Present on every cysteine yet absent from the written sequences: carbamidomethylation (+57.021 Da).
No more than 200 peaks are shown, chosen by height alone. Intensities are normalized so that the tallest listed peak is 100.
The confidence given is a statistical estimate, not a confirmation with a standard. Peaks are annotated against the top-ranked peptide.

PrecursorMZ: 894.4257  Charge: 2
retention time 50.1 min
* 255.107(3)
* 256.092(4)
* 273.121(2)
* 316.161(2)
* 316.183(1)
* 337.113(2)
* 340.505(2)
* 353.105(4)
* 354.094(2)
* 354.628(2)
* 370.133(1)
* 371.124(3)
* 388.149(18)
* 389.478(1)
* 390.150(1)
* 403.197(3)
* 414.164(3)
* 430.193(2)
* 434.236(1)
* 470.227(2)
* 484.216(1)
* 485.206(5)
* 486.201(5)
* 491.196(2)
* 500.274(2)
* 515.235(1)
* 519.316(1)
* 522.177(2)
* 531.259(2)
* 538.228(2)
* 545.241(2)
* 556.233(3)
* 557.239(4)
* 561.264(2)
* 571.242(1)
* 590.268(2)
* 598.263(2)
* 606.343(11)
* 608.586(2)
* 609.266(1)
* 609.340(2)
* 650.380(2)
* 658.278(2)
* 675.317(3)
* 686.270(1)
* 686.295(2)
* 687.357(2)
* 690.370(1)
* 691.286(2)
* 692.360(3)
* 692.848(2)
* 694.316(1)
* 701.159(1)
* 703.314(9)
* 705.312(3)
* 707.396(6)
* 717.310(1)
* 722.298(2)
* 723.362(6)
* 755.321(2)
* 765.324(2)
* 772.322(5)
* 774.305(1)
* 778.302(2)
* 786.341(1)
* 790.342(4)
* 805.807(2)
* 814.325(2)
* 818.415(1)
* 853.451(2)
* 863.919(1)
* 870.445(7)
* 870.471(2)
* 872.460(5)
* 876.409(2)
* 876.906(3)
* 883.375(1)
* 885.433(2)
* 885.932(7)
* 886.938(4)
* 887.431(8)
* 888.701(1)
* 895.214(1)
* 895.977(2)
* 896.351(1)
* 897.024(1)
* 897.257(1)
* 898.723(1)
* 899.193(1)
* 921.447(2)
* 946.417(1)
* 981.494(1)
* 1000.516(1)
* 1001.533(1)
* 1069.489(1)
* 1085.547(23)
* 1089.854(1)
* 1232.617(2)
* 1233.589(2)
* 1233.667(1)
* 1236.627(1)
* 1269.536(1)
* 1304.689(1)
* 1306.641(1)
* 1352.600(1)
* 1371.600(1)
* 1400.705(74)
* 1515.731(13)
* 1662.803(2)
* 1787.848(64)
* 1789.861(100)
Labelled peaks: y5 = 519.316 | y6 +S = 606.343 | y7 +T = 707.396 | y8 +Y = 870.445 | y10 +SQ = 1085.547 | y11 +F = 1232.617 | y13 +PA = 1400.705 | y14 +D = 1515.731 | b3 +NSA = 273.121 | b4 +D = 388.149 | b5 +P = 485.206 | b6 +A = 556.233 | b7 +F = 703.314 | b8 +S = 790.342 | b12 = 1269.536 | y7-NH3 = 690.370 | y9-NH3 = 981.494 | b3-H2O = 255.107 | b3-NH3 = 256.092 | b4-H2O = 370.133 | b4-NH3 = 371.124 | b6-H2O = 538.228 | b7-NH3 = 686.270 | b8-H2O = 772.322 | b13-H2O = 1352.600 | parent-H2O++ = 885.433 | parent = 1787.848 | int PAFS = 403.197 | int PAFSQ = 531.259 | int PAFSQY = 694.316
Shortlist: {"NSADPAFSQYTSTGTLK": 0.99}
Chemical formula: C77H118N20O29
Share of listed intensity explained: 52%
Source protein: Hypothetical lipoprotein (Fjoh_2310, A5FHI9)
Taxon: Flavobacterium johnsoniae
Observed mass: 1786.837 Da

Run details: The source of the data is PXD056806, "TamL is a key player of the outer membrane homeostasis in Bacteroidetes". Organism(s): Flavobacterium johnsoniae. The sample: medium: CYE medium. The proteins underwent trypsin digestion. Which instrument? timsTOF Pro.